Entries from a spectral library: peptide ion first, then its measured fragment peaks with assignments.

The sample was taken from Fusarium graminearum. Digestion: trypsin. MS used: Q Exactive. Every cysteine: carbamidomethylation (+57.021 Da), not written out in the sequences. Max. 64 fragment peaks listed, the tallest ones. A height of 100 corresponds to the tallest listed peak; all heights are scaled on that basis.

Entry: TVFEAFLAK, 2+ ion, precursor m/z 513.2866
72.08: 7 imm(V)
74.06: 4 a_1
84.05: 2 imm(E-H2O)
84.08: 2 imm(K-NH3)
86.10: 4 imm(L/I)
101.07: 9
120.08: 17 imm(F)
128.11: 4
129.10: 6 y_1-H2O
130.09: 2 y_1-NH3
147.11: 5 y_1
155.12: 2
173.13: 100 a_2
191.12: 1 int AF-CO
200.14: 1 y_2-H2O
201.09: 2 int EA
201.12: 15 b_2
218.15: 7 y_2
219.11: 3 int AF
219.15: 2
233.17: 1 int FL-CO
249.12: 5 int FE-CO
261.16: 2 int FL
277.12: 8 int FE
331.23: 6 y_3
332.20: 5 int AFL
348.16: 15 int FEA
403.23: 2 int AFLA
443.23: 1
461.24: 3 int EAFL
467.23: 4
478.30: 4 y_4
495.22: 4 int FEAF
532.28: 2
549.34: 10 y_5
580.31: 2
608.31: 2
660.37: 1 y_6-H2O
678.38: 6 y_6
679.38: 2
825.45: 20 y_7
Certainty: 99%

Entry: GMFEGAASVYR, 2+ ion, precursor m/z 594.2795
84.05: 4 imm(E-H2O)
84.08: 3
86.10: 19
101.07: 3
102.06: 4 imm(E)
104.05: 5 imm(M)
110.07: 6
113.07: 27
116.07: 2
120.08: 100 imm(F)
129.10: 5
130.07: 2
130.09: 2
136.08: 10 imm(Y)
147.11: 3
149.05: 2
157.13: 2
161.07: 21 a_2
167.06: 2
175.09: 5
175.12: 14 y_1
178.05: 2
178.09: 3
185.13: 4
185.17: 4
186.09: 2
186.12: 3
187.07: 3 int EG
189.07: 17 b_2
221.08: 3
231.11: 2
239.10: 3
249.12: 22 int FE-CO
269.12: 2
277.12: 19 int FE
285.01: 11
291.12: 6
321.16: 6 y_2-NH3
330.18: 2
334.14: 6 int FEG
336.14: 6 b_3
338.18: 6 y_2
355.07: 19
357.07: 2
380.15: 2
420.23: 2 y_3-NH3
437.19: 2
437.25: 4 y_3
516.29: 6
524.28: 16 y_4
615.34: 2
630.34: 3
666.36: 12 y_6
706.35: 3 y_7-NH3
718.37: 3
723.38: 87 y_7
740.33: 2
760.42: 2
805.39: 3
834.41: 7 y_8-H2O
852.42: 40 y_8
894.45: 2
999.49: 22 y_9
1207.84: 2
Certainty: 99%

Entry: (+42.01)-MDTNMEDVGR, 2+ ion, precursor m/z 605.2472
84.05: 6 imm(E-H2O)
84.08: 9
86.10: 32
87.06: 10 imm(N)
88.04: 17 imm(D)
98.06: 30
102.06: 4 imm(E)
104.05: 65 imm(M)
110.07: 11
120.08: 14
129.07: 5
129.10: 9
136.08: 12
144.07: 10
146.06: 87 a_1
147.11: 5
153.07: 5
158.09: 7 y_1-NH3
170.09: 5
171.08: 19
173.13: 5
174.06: 96 b_1
175.12: 30 y_1
189.09: 47 int DT-CO
198.09: 6 int TN-H2O
199.07: 24 int DT-H2O
199.18: 4
215.11: 8 y_2-NH3
216.10: 16 int TN
217.08: 21 int DT
226.08: 4
232.14: 53 y_2
235.11: 9
285.12: 5
289.09: 40 b_2
313.11: 17 int DTN-H2O
314.18: 5 y_3-NH3
331.13: 15 int DTN
331.21: 100 y_3
344.13: 6
372.12: 23 b_3-H2O
376.12: 4 int MED
390.13: 11 b_3
441.15: 5
446.24: 66 y_4
486.16: 12 b_4-H2O
490.74: 10
491.24: 18
557.27: 14 y_5-H2O
575.28: 79 y_5
622.30: 6
623.31: 7
635.22: 7 b_5
706.32: 72 y_6
716.30: 7
803.33: 28 y_7-NH3
820.36: 73 y_7
883.42: 5
904.38: 10 y_8-NH3
921.41: 33 y_8
1001.40: 7
1018.42: 15 y_9-H2O
1019.42: 21 y_9-NH3
1036.44: 39 y_9
Certainty: 99%

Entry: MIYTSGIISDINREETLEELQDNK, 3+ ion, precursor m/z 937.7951
217.14: 100 a_2
226.12: 5
237.12: 8 int YT-CO
242.15: 3 int LQ
244.13: 4 y_2-NH3
245.13: 38 b_2
258.15: 4 int SGI
261.16: 27 y_2
265.12: 8 int YT
331.20: 3
334.14: 4
359.19: 4 int TSGI
376.18: 14 y_3
408.20: 9 b_3
486.23: 5 y_4-H2O
487.22: 8 y_4-NH3
494.26: 5
504.24: 16 y_4
509.24: 3 b_4
522.26: 4
617.33: 14 y_5
653.29: 3 b_6
746.37: 11 y_6
865.93: 8 y_14²⁺
875.41: 10 y_7
876.43: 4
923.45: 5 y_15²⁺
958.46: 3 y_16-NH3²⁺
966.96: 20 y_16²⁺
988.50: 6 y_8
1015.00: 4 y_17-NH3²⁺
1023.51: 31 y_17²⁺
1080.05: 7 y_18²⁺
1089.53: 7 y_9
1100.05: 4 y_19-NH3²⁺
1108.56: 24 y_19²⁺
1121.54: 4
1143.57: 5 y_20-NH3²⁺
1152.07: 38 y_20²⁺
1194.10: 7 y_21-NH3²⁺
1202.60: 32 y_21²⁺
1275.14: 5 y_22-H2O²⁺
1275.63: 10 y_22-H2O²⁺+i
1276.12: 10 b_22²⁺
1284.14: 42 y_22²⁺
1315.65: 4
1316.61: 3
1341.18: 4
1348.65: 4
1429.69: 6
1470.73: 4
1557.77: 5
1600.78: 4
1658.82: 4
1672.77: 4
1686.83: 3
1692.85: 4
1785.85: 3
1787.86: 5
1932.92: 4 y_16
1955.95: 3
2064.01: 3
2307.08: 3
2308.10: 5
Certainty: 99%

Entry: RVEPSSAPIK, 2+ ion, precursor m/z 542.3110
84.05: 2 imm(E-H2O)
84.08: 21 imm(K-NH3)
86.10: 8 imm(L/I)
101.11: 1 imm(K)
102.06: 1 imm(E)
110.07: 3
112.09: 2 imm(R-NH3)
115.09: 1
116.07: 3
129.10: 28 y_1-H2O
130.09: 31 y_1-NH3
141.10: 1 int AP-CO
147.11: 56 y_1
157.11: 2
169.10: 2 int AP
169.13: 2
175.12: 2
178.05: 1
183.15: 21 int PI-CO
197.13: 1
210.03: 1
211.14: 11 int PI
242.19: 1 y_2-H2O
256.18: 1 b_2
260.20: 7 y_2
310.66: 9
319.67: 5 b_6-H2O²⁺
328.67: 1 b_6²⁺
339.24: 1 y_3-H2O
355.19: 14 b_7-H2O²⁺
357.25: 32 y_3
364.19: 4 b_7²⁺
368.20: 1 b_3-NH3
385.22: 13 b_3
412.72: 4 b_8²⁺
428.29: 4 y_4
533.31: 3 p-H2O²⁺
533.80: 7 p-NH3²⁺
551.29: 1 b_5-H2O
569.31: 3 b_5
628.35: 2 a_6
638.33: 16 b_6-H2O
656.34: 19 b_6
669.37: 1
681.37: 2
682.35: 3
697.36: 2
699.38: 42 a_7
709.36: 5 b_7-H2O
710.36: 5
727.37: 100 b_7
824.43: 2 b_8
828.44: 2
892.50: 2
909.52: 32 a_9
920.49: 1 b_9-NH3
927.51: 1 y_9
937.51: 20 b_9
954.54: 1
955.53: 2
Certainty: 99%

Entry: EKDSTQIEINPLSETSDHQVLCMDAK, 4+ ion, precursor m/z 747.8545
215.14: 12 int IE-CO
218.15: 35 y_2
228.13: 12 int IN
231.10: 13 int ET
243.13: 15 int IE
288.08: 20
317.22: 14
333.18: 12 y_3
355.16: 18 b_3-H2O
389.68: 14
423.23: 40
432.25: 15
446.22: 13
464.22: 12 y_4
482.22: 15
510.74: 13
522.30: 28
530.24: 13
537.32: 14
545.33: 13
551.26: 12 y_9²⁺
610.95: 13 y_16³⁺
611.27: 23
624.25: 22 y_5
659.28: 33
671.30: 19 b_6-H2O
678.39: 24
689.31: 27 b_6
692.40: 17
702.82: 17 y_12²⁺
724.35: 26
737.33: 24 y_6
767.35: 12
778.36: 18
784.38: 18 b_7-H2O
793.41: 95
795.39: 39
802.39: 20 b_7
806.35: 100
810.86: 70 y_14²⁺
836.40: 20 y_7
867.40: 24 y_15²⁺
878.44: 17
884.38: 15
904.44: 16
907.42: 13 y_16-NH3²⁺
913.43: 17 b_8-H2O
915.93: 77 y_16²⁺
919.43: 46
922.45: 46
931.44: 46 b_8
964.45: 16
971.47: 13
972.95: 17 y_17²⁺
973.45: 26 y_17²⁺+i
1002.47: 17
1023.50: 46
1094.51: 14
1101.52: 17 y_9
1102.52: 17 y_9+i
1158.57: 12 b_10
1404.61: 15
1620.69: 12 y_14
1621.73: 13
Certainty: 99%